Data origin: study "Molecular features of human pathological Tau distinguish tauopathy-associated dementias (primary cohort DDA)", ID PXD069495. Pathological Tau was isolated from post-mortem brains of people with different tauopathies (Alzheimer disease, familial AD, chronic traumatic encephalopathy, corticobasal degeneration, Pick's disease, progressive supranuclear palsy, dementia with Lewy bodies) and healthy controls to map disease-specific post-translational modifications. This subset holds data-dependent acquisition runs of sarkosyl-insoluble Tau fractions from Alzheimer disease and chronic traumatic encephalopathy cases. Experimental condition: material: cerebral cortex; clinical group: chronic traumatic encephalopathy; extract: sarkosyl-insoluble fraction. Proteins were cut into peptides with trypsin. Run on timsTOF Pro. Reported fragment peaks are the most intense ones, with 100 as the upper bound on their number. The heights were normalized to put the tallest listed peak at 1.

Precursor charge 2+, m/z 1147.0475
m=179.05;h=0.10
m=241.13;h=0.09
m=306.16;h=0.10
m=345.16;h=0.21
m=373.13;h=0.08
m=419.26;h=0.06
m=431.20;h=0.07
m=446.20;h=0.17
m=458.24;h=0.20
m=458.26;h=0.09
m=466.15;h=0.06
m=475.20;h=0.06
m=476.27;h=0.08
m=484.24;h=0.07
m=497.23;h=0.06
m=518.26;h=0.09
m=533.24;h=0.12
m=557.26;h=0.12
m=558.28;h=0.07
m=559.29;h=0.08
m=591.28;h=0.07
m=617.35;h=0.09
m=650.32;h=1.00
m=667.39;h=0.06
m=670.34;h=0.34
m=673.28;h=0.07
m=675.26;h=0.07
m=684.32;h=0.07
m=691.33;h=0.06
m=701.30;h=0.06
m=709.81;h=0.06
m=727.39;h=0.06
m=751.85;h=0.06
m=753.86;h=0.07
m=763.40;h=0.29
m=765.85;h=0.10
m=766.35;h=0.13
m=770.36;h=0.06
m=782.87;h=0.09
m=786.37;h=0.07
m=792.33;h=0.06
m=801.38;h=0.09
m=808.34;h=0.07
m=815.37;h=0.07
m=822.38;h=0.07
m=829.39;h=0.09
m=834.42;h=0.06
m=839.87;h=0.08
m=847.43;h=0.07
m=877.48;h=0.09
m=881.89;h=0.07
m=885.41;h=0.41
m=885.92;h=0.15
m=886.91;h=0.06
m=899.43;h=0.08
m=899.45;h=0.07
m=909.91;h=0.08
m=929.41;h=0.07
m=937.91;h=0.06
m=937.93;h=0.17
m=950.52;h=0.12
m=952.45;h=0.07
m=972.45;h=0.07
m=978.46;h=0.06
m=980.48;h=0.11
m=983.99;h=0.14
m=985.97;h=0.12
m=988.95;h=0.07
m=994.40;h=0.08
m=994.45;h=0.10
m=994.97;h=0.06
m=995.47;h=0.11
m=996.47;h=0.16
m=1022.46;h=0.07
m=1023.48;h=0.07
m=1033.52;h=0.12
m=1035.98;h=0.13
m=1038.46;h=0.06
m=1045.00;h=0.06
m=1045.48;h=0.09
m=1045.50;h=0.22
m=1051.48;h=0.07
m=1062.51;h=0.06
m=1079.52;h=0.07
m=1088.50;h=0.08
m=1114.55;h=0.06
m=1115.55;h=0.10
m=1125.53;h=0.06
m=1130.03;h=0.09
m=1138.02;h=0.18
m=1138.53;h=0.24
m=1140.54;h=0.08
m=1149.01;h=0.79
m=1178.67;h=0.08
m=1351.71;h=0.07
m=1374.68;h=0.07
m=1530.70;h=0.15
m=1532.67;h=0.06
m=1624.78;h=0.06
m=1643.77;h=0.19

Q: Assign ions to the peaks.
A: 306.16 (y3 +TSV) | 476.27 (y5 +GI) | 650.32 (y6 +C(pam)) | 763.40 (y7 +I) | 557.26 (b5) | 670.34 (b6 +L) | 801.38 (b7 +M) | 1051.48 (b9 +YS) | 1530.70 (b13) | 765.85 (b13++) | 1643.77 (b14 +I) | 822.38 (b14++) | 937.93 (b16++ +C(pam)G) | 994.45 (b17++ +I) | 1045.00 (b18++ +T) | 1088.50 (b19++ +S) | 458.26 (y5-H2O) | 1045.50 (y18-NH3++) | 929.41 (b16-NH3++) | 985.97 (b17-NH3++) | 1035.98 (b18-H2O++) | 1079.52 (b19-H2O++) | 1023.48 (a9) | 1138.02 (prec-H2O++) | 1138.53 (prec-NH3++) | 373.13 (int. DQE) | 458.24 (int. IIC(pam)G) | 766.35 (b13++ iso1)

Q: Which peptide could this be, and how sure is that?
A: ADQELLMYSHDNIIC(pam)GITSV (very high)